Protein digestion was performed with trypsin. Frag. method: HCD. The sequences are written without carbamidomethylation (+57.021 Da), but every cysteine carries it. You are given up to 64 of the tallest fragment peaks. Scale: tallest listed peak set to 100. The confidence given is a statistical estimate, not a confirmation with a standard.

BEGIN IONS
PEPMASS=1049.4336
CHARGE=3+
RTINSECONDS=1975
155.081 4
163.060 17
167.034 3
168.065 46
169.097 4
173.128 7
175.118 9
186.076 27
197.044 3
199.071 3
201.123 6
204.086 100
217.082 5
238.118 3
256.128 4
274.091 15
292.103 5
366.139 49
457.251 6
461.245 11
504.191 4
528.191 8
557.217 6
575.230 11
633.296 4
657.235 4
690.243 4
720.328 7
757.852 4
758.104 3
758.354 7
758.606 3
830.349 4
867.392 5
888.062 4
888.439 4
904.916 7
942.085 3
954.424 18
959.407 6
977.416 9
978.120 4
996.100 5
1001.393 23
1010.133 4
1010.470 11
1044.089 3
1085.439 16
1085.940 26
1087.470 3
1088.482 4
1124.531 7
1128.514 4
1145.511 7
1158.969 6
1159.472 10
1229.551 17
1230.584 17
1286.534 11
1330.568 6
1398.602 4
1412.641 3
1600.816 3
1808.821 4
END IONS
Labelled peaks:
y1 175.118
y4 461.245
y6 633.296
y7 720.328
y8 867.392
y9 954.424
y11 1124.531
y13 1398.602
y18 2+ 1001.393
y20 2+ 1085.439
y21 2+ 1158.969
y24 2+ 1286.534
b5 504.191
b6 575.230
b9 830.349
b10 977.416
b12 1145.511
b6-H2O 557.217
b10-H2O 959.407
int PAS-H2O 238.118
int PAS 256.128
y20 2+ isotope 1085.940
y21 2+ isotope 1159.472
Best hit: ADTDTAPASFPAPGCCENCGISFSGDGTQR
Assignment confidence: 0.90
Molecular formula: C127H192N38O50S3
Monoisotopic mass: 3145.2812 Da
Mass error: -0.7 ppm
Bond coverage: 13 of 29
Residues whose order the peaks leave open: A1-T5, P7-S9, P11-A12, P13-E17, N18-C19, G20-I21, G25-D26, G27-Q29